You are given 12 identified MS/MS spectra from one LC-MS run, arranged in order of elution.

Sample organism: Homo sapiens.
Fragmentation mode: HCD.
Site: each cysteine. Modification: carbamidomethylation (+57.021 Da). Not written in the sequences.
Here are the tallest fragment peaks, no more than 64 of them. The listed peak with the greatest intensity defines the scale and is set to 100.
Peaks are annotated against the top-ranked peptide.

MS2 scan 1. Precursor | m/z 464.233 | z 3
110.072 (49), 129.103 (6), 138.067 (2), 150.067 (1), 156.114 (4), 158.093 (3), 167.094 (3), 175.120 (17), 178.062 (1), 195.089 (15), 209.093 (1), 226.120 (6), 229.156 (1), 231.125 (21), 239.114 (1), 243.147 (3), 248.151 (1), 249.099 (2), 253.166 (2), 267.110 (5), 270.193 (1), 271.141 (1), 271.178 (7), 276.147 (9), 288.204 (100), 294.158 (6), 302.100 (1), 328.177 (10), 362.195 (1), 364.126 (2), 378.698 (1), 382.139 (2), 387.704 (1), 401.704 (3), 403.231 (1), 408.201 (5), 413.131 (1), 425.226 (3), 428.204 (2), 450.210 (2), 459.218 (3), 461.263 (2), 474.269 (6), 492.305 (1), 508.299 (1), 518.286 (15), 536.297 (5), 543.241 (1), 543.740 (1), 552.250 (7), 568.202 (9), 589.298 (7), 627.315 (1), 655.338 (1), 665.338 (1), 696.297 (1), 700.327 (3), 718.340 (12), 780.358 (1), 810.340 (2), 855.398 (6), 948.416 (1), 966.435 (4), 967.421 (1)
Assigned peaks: immonium H 110.072; y(1)-NH3 158.093; a(2) 167.094; y(1) 175.120; b(2) 195.089; int. HE-CO 239.114; int. NK 243.147; int. HE-H2O 249.099; int. HE 267.110; y(2)-H2O 270.193; int. GVN 271.141; y(2)-NH3 271.178; b(3)-H2O 276.147; y(2) 288.204; b(3) 294.158; int. DAD 302.100; b(6)-H2O^2 328.177; int. HED-H2O 364.126; int. HED 382.139; b(7)^2 401.704; y(3) 403.231; b(4) 408.201; y(7)^2 428.204; b(8)-H2O^2 450.210; b(8)^2 459.218; y(4) 474.269; a(5) 508.299; b(5)-H2O 518.286; b(5) 536.297; b(10)-H2O^2 543.241; b(10)-NH3^2 543.740; b(10)^2 552.250; y(5) 589.298; y(11)^2 627.315; y(6)-H2O 700.327; y(6) 718.340; y(7) 855.398
Rank 1: HGVNKHEDADIR
Match probability: 0.99
Mods: none; Molecular formula: C57H91N21O20; Intensity explained: 80%; Backbone bonds with an ion: 11 of 11; Organism: Homo sapiens

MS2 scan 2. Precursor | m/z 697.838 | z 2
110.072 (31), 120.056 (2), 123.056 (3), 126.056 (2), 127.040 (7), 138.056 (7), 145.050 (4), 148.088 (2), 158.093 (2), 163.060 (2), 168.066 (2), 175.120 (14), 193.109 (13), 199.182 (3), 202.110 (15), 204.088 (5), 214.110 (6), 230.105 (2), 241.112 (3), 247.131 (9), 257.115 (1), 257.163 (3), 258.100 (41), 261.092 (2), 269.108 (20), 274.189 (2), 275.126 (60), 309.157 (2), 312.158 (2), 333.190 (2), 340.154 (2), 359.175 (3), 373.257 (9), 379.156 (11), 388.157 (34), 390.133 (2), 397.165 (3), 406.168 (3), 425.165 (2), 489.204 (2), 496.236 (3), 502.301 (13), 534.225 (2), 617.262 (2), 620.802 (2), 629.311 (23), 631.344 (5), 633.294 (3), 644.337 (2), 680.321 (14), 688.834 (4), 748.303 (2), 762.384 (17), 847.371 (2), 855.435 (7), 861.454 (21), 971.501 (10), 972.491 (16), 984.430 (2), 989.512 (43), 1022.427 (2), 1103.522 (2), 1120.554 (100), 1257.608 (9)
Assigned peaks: immonium H 110.072; y(1)-NH3 158.093; y(1) 175.120; int. HM-CO 241.112; a(2) 247.131; b(2)-H2O 257.115; y(2)-NH3 257.163; int. ME 261.092; int. HM 269.108; y(2) 274.189; b(2) 275.126; int. MQV 359.175; y(3) 373.257; b(3)-H2O 388.157; int. MEE 390.133; int. HMQ 397.165; b(3) 406.168; int. VMEE 489.204; int. HMQV 496.236; y(4) 502.301; b(4) 534.225; y(10)-NH3^2 620.802; y(10)^2 629.311; y(5) 631.344; b(5) 633.294; p-H2O^2 688.834; y(6) 762.384; y(7) 861.454; y(8)-H2O 971.501; y(8)-NH3 972.491; y(8) 989.512; b(8) 1022.427; y(9)-NH3 1103.522; y(9) 1120.554; y(10) 1257.608
Rank 1: HHMQVMEEVVR
Match probability: 0.99
Mods: none; Molecular formula: C58H95N19O17S2; Intensity explained: 74%; Backbone bonds with an ion: 10 of 10; Organism: Homo sapiens

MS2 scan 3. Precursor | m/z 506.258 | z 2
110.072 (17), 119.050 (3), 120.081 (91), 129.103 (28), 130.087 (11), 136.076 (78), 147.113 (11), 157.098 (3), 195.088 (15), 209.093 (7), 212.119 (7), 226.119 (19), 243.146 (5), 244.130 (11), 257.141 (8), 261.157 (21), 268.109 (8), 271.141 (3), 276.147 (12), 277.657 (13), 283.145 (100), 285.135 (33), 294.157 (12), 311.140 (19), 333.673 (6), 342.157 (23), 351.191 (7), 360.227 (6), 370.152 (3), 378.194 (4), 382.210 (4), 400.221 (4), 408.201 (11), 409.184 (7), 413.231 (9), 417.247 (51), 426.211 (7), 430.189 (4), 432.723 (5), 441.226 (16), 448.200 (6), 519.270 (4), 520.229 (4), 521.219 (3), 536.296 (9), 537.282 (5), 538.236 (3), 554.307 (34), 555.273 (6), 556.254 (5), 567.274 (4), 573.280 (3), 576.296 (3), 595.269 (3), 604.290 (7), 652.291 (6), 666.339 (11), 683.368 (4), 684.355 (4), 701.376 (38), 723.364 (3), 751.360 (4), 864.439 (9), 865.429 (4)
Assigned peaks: immonium H 110.072; immonium F 120.081; y(1)-H2O 129.103; y(1)-NH3 130.087; immonium Y 136.076; y(1) 147.113; int. GV 157.098; int. HG 195.088; y(2)-H2O 243.146; y(2)-NH3 244.130; int. FH-CO 257.141; y(2) 261.157; int. GVN 271.141; y(5)^2 277.657; a(2) 283.145; int. FH 285.135; int. HGV 294.157; b(2) 311.140; int. FHG 342.157; y(6)^2 351.191; y(3) 360.227; y(4)-NH3 400.221; int. HGVN 408.201; y(4) 417.247; y(7)^2 432.723; int. FHGV 441.226; int. YFH 448.200; y(5)-NH3 537.282; y(5) 554.307; a(4) 567.274; b(4) 595.269; b(5) 652.291; y(6)-NH3 684.355; y(6) 701.376; a(6) 723.364; b(6) 751.360; y(7) 864.439
Rank 1: FYFHGVNK
Match probability: 0.99
Mods: none; Molecular formula: C50H66N12O11; Intensity explained: 81%; Backbone bonds with an ion: 7 of 7; Organism: Homo sapiens

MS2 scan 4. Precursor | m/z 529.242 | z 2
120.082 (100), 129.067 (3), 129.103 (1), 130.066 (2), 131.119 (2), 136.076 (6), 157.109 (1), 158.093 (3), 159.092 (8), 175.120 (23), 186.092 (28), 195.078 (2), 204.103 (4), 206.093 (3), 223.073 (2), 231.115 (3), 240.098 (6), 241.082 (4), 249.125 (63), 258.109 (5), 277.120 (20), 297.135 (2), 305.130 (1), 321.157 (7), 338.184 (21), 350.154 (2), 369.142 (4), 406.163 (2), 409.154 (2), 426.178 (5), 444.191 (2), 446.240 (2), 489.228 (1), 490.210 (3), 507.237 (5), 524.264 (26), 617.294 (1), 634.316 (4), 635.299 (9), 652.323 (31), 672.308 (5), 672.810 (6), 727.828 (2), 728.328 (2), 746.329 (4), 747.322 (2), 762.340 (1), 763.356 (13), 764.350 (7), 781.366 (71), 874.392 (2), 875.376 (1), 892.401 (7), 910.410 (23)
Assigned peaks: immonium F 120.082; immonium Y 136.076; y(1)-H2O 157.109; y(1)-NH3 158.093; immonium W 159.092; y(1) 175.120; int. EQ-H2O 240.098; a(2) 249.125; int. EQ 258.109; b(2) 277.120; y(2)-NH3 321.157; y(2) 338.184; int. WY 350.154; b(3) 406.163; int. EQW-H2O 426.178; int. EQW 444.191; y(3)-NH3 507.237; y(3) 524.264; y(4)-H2O 634.316; y(4)-NH3 635.299; y(4) 652.323; y(5)-H2O 763.356; y(5) 781.366; y(6)-H2O 892.401; y(6) 910.410
Rank 1: FEEQWYR
Match probability: 0.99
Mods: none; Molecular formula: C50H64N12O14; Intensity explained: 82%; Backbone bonds with an ion: 6 of 6; Organism: Homo sapiens

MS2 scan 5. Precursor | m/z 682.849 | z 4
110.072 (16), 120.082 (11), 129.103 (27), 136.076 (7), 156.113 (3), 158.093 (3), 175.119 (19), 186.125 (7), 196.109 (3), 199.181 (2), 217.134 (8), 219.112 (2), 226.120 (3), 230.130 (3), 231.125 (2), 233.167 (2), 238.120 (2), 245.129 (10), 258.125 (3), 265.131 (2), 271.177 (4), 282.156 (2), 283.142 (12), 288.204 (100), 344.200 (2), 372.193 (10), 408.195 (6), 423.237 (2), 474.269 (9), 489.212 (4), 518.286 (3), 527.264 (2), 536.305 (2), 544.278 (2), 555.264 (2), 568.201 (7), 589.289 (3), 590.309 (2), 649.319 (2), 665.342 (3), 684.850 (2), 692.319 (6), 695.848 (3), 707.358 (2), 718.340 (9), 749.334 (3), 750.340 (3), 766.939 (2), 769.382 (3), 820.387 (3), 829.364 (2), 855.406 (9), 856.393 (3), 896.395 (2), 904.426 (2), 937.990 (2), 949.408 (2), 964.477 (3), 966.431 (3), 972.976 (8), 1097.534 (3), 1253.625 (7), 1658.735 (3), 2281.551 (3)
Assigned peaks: immonium H 110.072; immonium F 120.082; immonium Y 136.076; y(1)-NH3 158.093; y(1) 175.119; int. GK 186.125; int. PF-CO 217.134; int. PF 245.129; y(2)-NH3 271.177; y(2) 288.204; a(3) 344.200; b(3) 372.193; int. PFY 408.195; y(4) 474.269; int. PFYF 555.264; int. PFYFH 692.319; y(12)^2 695.848; y(6) 718.340; y(13)^2 769.382; y(7) 855.406; y(16)^2 972.976; y(9) 1097.534; y(11) 1253.625
Rank 1: (-17.03)-QFLINGKPFYFHGVNKHEDADIR
Match probability: 0.99
Mods: cyclisation to pyroglutamate on the N-terminus; Molecular formula: C127H182N34O34; Intensity explained: 65%; Backbone bonds with an ion: 11 of 22; Organism: Homo sapiens

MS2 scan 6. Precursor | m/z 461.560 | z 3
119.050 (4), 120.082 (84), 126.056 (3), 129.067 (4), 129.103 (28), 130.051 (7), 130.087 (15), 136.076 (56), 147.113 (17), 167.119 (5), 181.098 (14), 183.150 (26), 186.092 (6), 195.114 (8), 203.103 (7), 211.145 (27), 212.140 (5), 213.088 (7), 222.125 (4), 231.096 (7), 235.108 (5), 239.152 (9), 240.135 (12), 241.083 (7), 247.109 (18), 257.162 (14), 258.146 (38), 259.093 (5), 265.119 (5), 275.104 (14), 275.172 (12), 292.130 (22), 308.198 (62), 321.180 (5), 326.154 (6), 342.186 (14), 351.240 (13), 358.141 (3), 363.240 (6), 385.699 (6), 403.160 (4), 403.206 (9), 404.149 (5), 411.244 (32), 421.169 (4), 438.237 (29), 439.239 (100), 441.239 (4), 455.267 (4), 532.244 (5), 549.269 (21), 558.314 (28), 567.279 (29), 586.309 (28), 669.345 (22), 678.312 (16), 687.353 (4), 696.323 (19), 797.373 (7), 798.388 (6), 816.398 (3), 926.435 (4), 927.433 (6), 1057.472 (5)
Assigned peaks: immonium F 120.082; y(1)-H2O 129.103; y(1)-NH3 130.087; immonium Y 136.076; y(1) 147.113; a(2) 167.119; int. PL-CO 183.150; b(2) 195.114; int. PL 211.145; int. EE-H2O 241.083; y(2)-H2O 257.162; y(2)-NH3 258.146; int. EE 259.093; y(2) 275.172; int. YQ 292.130; b(3) 308.198; int. PLM 342.186; a(4) 411.244; y(3) 438.237; b(4) 439.239; y(4)-H2O 549.269; a(5) 558.314; y(4) 567.279; b(5) 586.309; b(6)-H2O 669.345; y(5)-H2O 678.312; b(6) 687.353; y(5) 696.323; y(6) 797.373; b(7)-H2O 798.388; b(7) 816.398; y(7)-H2O 926.435; b(8)-H2O 927.433; y(8)-H2O 1057.472
Rank 1: PPLMFTEEYQK
Match probability: 0.99
Mods: none; Molecular formula: C64H95N13O19S; Intensity explained: 79%; Backbone bonds with an ion: 9 of 10; Organism: Homo sapiens

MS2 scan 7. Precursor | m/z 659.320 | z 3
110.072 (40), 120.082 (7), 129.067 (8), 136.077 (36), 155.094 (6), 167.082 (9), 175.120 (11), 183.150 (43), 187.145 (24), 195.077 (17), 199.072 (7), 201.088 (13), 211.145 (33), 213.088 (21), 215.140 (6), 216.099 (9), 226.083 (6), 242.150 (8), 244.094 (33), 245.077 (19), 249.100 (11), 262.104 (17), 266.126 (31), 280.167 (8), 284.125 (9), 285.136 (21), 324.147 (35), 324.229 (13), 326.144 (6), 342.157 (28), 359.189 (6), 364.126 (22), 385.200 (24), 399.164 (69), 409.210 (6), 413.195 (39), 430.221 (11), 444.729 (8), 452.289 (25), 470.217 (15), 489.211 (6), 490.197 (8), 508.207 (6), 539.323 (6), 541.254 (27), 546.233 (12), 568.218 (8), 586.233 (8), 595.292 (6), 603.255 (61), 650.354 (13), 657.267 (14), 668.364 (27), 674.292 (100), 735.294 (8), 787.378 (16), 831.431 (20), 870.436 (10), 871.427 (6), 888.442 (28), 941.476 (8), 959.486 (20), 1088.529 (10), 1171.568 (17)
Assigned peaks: immonium H 110.072; immonium F 120.082; int. GA 129.067; immonium Y 136.077; a(2) 183.150; int. TI-CO 187.145; int. AE 201.088; b(2) 211.145; int. TI 215.140; int. QS 216.099; int. IQ 242.150; y(2)-H2O 244.094; y(2)-NH3 245.077; y(2) 262.104; int. HQ 266.126; int. FH 285.136; b(3) 324.229; int. GFH 342.157; y(3) 399.164; int. FHQ 413.195; b(4) 452.289; int. GFHQ 470.217; int. QSEY 508.207; b(5) 539.323; y(4) 546.233; y(5)-NH3 586.233; y(5) 603.255; b(6)-H2O 650.354; y(6)-NH3 657.267; b(6) 668.364; y(6) 674.292; y(7) 787.378; b(7) 831.431; b(8)-H2O 870.436; b(8)-NH3 871.427; b(8) 888.442; b(9)-H2O 941.476; b(9) 959.486; b(10) 1088.529; b(11)-H2O 1171.568
Rank 1: PIIQSEYGAETIAGFHQD
Match probability: 0.99
Mods: none; Molecular formula: C88H130N22O30; Intensity explained: 76%; Backbone bonds with an ion: 15 of 17; Organism: Homo sapiens

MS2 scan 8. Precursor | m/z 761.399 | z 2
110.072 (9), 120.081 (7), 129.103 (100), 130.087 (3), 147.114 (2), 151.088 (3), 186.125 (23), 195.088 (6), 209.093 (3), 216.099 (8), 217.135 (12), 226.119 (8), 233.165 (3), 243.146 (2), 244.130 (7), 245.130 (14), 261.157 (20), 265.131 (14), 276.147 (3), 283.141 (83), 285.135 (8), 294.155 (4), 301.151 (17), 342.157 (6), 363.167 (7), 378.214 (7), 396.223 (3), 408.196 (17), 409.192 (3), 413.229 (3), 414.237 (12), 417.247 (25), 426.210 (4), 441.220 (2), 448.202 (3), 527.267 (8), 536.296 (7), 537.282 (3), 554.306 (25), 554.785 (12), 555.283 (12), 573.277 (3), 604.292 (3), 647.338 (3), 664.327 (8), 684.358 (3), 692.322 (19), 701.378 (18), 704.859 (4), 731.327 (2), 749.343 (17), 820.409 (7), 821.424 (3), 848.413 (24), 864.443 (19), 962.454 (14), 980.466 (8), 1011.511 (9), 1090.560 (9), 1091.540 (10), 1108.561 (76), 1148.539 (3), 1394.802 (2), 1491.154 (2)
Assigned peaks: immonium H 110.072; immonium F 120.081; y(1)-H2O 129.103; y(1)-NH3 130.087; y(1) 147.114; y(2)-H2O 243.146; y(2)-NH3 244.130; y(2) 261.157; int. HGV 294.155; int. N(+0.98)GK 301.151; int. FHG 342.157; b(4)-H2O 396.223; int. PFY 408.196; b(4) 414.237; y(4) 417.247; int. YFH 448.202; y(5)-NH3 537.282; y(5) 554.306; y(9)^2 554.785; y(9)^2 13C 555.283; b(10)-NH3^2 573.277; y(11)^2 647.338; y(6)-NH3 684.358; int. PFYFH 692.322; y(6) 701.378; y(12)^2 704.859; int. PFYFHG 749.343; b(7) 821.424; y(7) 864.443; y(8) 1011.511; y(9)-NH3 1091.540; y(9) 1108.561
Rank 1: IN(+0.98)GKPFYFHGVNK
Match probability: 0.99
Mods: deamidation on N2; Molecular formula: C73H104N18O18; Intensity explained: 60%; Backbone bonds with an ion: 10 of 12; Organism: Homo sapiens

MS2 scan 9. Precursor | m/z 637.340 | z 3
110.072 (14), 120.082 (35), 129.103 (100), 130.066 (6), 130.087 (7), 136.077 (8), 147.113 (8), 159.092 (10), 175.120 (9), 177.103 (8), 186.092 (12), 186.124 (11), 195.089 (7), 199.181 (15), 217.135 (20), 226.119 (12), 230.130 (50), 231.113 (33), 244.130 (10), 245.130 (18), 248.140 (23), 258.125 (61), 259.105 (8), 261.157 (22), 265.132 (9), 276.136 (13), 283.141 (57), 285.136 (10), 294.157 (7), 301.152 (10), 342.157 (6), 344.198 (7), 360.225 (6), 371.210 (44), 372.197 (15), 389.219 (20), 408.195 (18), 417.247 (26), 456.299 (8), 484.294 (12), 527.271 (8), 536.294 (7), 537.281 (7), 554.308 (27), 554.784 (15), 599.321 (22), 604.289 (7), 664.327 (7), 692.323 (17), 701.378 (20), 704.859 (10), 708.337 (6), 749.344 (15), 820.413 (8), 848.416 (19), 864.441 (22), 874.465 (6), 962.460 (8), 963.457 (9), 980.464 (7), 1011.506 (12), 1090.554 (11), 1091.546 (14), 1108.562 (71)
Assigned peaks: immonium H 110.072; immonium F 120.082; y(1)-H2O 129.103; y(1)-NH3 130.087; immonium Y 136.077; y(1) 147.113; int. GK 186.124; int. HG 195.089; int. PF-CO 217.135; y(2)-NH3 244.130; int. PF 245.130; a(2) 248.140; b(2)-H2O 258.125; b(2)-NH3 259.105; y(2) 261.157; b(2) 276.136; int. FH 285.136; int. HGV 294.157; int. N(+0.98)GK 301.152; int. FHG 342.157; y(3) 360.225; b(3)-H2O 371.210; b(3)-NH3 372.197; b(3) 389.219; int. PFY 408.195; y(4) 417.247; b(4)-H2O 484.294; y(5)-NH3 537.281; y(5) 554.308; y(9)^2 554.784; b(5)-H2O 599.321; int. PFYFH 692.323; y(6) 701.378; y(12)^2 704.859; int. PFYFHG 749.344; y(7) 864.441; y(8) 1011.506; y(9)-NH3 1091.546; y(9) 1108.562
Rank 1: QFLIN(+0.98)GKPFYFHGVNK
Match probability: 0.99
Mods: deamidation on N5; Molecular formula: C93H132N22O22; Intensity explained: 70%; Backbone bonds with an ion: 12 of 15; Organism: Homo sapiens

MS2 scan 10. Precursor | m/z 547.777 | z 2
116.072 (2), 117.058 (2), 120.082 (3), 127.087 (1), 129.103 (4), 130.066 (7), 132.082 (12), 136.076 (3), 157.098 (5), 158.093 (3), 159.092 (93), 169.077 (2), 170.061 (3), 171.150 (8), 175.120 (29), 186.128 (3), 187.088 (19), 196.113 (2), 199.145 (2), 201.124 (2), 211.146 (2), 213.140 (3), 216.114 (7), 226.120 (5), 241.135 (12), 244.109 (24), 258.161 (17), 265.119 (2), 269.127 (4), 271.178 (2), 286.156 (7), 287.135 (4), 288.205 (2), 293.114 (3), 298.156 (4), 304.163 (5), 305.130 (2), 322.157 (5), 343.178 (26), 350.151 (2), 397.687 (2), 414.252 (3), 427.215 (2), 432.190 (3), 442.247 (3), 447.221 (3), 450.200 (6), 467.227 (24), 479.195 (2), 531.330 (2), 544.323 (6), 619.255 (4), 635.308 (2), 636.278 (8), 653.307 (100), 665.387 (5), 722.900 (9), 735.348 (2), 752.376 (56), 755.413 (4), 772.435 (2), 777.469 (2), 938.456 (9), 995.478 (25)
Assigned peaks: a(2) 129.103; immonium Y 136.076; b(2) 157.098; y(1)-NH3 158.093; immonium W 159.092; y(1) 175.120; int. GW-CO 216.114; int. GW 244.109; int. WV-CO 258.161; int. YE-CO 265.119; int. WV 286.156; y(2)-NH3 287.135; int. YE 293.114; y(2) 304.163; int. WY-CO 322.157; b(3) 343.178; int. WY 350.151; a(4) 414.252; b(4) 442.247; y(3)-NH3 450.200; y(3) 467.227; int. WYE 479.195; y(4)-NH3 636.278; y(4) 653.307; y(5)-NH3 735.348; y(5) 752.376; y(6) 938.456; y(7) 995.478
Rank 1: VGWVWYER
Match probability: 0.99
Mods: none; Molecular formula: C54H71N13O12; Intensity explained: 76%; Backbone bonds with an ion: 7 of 7; Organism: Homo sapiens

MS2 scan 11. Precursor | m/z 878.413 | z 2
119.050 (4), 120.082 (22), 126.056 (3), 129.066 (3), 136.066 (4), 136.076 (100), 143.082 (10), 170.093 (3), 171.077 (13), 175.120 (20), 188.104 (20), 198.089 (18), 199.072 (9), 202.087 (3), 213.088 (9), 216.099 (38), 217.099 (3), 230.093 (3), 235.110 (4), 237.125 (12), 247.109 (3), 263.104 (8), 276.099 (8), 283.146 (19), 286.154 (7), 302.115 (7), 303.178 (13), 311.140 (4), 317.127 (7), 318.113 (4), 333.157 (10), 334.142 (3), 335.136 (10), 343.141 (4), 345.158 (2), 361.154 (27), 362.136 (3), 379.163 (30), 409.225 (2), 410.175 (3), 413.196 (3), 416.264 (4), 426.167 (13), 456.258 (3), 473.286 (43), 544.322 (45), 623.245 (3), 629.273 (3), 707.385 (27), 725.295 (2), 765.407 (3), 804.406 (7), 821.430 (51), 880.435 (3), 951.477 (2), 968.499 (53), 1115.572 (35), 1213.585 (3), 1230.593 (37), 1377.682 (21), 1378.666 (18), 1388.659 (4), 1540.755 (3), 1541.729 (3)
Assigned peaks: immonium F 120.082; int. AG 129.066; immonium Y 136.076; y(1) 175.120; a(2) 188.104; b(2)-H2O 198.089; b(2)-NH3 199.072; b(2) 216.099; int. YA 235.110; int. FD 263.104; int. YF-CO 283.146; y(2)-NH3 286.154; y(2) 303.178; int. YF 311.140; b(3)-H2O 361.154; b(3)-NH3 362.136; b(3) 379.163; int. FDF 410.175; y(3) 416.264; int. YFD 426.167; y(4)-NH3 456.258; y(4) 473.286; y(5) 544.322; b(5)-H2O 623.245; y(6) 707.385; y(7)-NH3 804.406; y(7) 821.430; y(8)-NH3 951.477; y(8) 968.499; y(9) 1115.572; y(10) 1230.593
Rank 1: NTYFDFFNYAGLQR
Match probability: 0.99
Mods: none; Molecular formula: C83H110N20O23; Intensity explained: 77%; Backbone bonds with an ion: 12 of 13; Organism: Homo sapiens

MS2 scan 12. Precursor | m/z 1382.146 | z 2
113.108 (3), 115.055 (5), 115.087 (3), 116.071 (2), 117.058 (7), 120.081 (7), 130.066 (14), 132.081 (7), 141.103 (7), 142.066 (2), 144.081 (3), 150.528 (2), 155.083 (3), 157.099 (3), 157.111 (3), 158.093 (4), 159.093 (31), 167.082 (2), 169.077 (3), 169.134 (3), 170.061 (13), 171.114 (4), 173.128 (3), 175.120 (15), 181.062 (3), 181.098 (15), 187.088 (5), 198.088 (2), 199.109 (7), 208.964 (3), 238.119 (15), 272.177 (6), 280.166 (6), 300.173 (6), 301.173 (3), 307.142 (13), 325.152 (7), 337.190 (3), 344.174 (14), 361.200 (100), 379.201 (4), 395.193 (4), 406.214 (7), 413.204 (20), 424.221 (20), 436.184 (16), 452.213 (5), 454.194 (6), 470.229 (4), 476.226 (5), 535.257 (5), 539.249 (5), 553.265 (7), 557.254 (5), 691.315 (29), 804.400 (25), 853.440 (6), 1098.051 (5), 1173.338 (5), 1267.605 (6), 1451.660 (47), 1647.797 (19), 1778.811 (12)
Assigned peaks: immonium F 120.081; int. GP 155.083; y(1)-NH3 158.093; immonium W 159.093; int. PT-CO 171.114; y(1) 175.120; int. PT-H2O 181.098; int. PT 199.109; a(2) 272.177; b(2) 300.173; y(2)-NH3 344.174; y(2) 361.200; int. PTVD 413.204; int. SSFN 436.184; y(3) 476.226; y(5) 691.315; y(6) 804.400; y(12) 1451.660; y(14) 1647.797; y(15) 1778.811
Rank 1: LWESGPTVDMPVPSSFNDISQDWR
Match probability: 0.90
Mods: none; Molecular formula: C123H179N31O40S; Intensity explained: 62%; Backbone bonds with an ion: 9 of 23; Organism: Homo sapiens